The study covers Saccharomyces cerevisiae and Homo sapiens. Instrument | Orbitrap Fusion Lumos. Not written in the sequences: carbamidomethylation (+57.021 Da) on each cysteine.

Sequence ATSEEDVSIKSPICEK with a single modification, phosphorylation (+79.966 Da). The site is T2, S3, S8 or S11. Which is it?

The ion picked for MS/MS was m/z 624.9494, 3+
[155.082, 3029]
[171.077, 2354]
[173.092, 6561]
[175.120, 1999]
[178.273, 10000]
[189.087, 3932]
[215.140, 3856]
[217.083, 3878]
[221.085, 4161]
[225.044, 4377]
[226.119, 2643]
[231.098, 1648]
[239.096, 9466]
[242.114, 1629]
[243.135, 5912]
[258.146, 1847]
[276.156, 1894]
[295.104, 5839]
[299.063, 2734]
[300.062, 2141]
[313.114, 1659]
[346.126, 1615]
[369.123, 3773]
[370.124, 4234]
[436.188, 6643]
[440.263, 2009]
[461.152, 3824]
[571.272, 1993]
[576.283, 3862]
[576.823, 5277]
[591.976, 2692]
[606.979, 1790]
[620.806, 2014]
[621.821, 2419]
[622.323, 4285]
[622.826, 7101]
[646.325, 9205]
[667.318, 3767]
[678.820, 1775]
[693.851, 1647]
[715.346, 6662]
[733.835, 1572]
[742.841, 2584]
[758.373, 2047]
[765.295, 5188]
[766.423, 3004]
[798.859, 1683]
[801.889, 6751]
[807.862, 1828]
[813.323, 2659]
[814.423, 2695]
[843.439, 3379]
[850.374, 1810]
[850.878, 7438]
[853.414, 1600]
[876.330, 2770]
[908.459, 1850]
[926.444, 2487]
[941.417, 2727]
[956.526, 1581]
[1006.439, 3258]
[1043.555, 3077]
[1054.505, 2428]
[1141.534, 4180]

The observation of y_6 at 813.323, y_7 at 941.417 and y_8 at 1054.505 is consistent with S11 and inconsistent with S8. y_6 at 813.323, y_7 at 941.417 and y_9 at 1141.534 will fit S11 but will not fit S3. The ion evidence from b_2 at 173.092, y_14++ at 850.878 and y_9 at 1141.534 matches a modified S11 and not a modification on T2. ATSEEDVSIKS(ph)PICEK, modified at S11.

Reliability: confident, 99%
Marked peaks: 646.325 -> y_5; 850.878 -> y_14++; 801.889 -> y_14-H3PO4++; 715.346 -> y_6-H3PO4; 436.188 -> y_3; 173.092 -> b_2; 1141.534 -> y_9; 461.152 -> SEED internal; 843.439 -> y_7-H3PO4; 1043.555 -> y_9-H3PO4; 155.082 -> b_2-H2O; 941.417 -> y_7; 813.323 -> y_6; 742.841 -> y_12++; 1054.505 -> y_8; 758.373 -> y_13-H3PO4++; 620.806 -> y_10++; 571.272 -> y_9++; 276.156 -> y_2; 258.146 -> y_2-H2O; 693.851 -> y_12-H3PO4++; 242.114 -> b_3-H2O; 346.126 -> SEE internal; 956.526 -> y_8-H3PO4; 733.835 -> y_12-H2O++